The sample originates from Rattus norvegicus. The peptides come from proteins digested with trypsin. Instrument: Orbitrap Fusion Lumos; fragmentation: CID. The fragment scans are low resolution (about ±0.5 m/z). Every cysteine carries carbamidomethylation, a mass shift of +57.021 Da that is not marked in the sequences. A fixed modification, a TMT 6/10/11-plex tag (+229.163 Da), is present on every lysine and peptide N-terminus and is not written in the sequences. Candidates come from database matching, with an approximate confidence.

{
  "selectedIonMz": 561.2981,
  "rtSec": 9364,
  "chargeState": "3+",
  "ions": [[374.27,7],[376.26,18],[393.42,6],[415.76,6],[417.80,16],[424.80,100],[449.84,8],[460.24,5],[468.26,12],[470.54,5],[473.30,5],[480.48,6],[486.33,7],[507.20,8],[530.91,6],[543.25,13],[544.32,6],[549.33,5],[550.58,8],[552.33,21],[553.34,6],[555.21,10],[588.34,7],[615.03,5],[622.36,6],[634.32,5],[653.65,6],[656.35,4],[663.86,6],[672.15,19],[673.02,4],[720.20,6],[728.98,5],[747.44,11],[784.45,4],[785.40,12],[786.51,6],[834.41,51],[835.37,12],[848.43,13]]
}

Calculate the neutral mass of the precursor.
By the relation M = (m/z − 1.00728) × 3, M is 1680.872 Da.

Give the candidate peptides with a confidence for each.
EFQLSPEDMK (confidence 0.99)

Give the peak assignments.
y_5^2+ = 424.80, b_5 = 834.41, y_1 = 376.26, b_5^2+ = 417.80, y_5 = 848.43, b_5 isotope = 835.37, y_6^2+ = 468.26, b_4 = 747.44, y_3 = 622.36, b_7^2+ = 530.91, b_3 = 634.32

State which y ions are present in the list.
y1, y3, y5 and y6.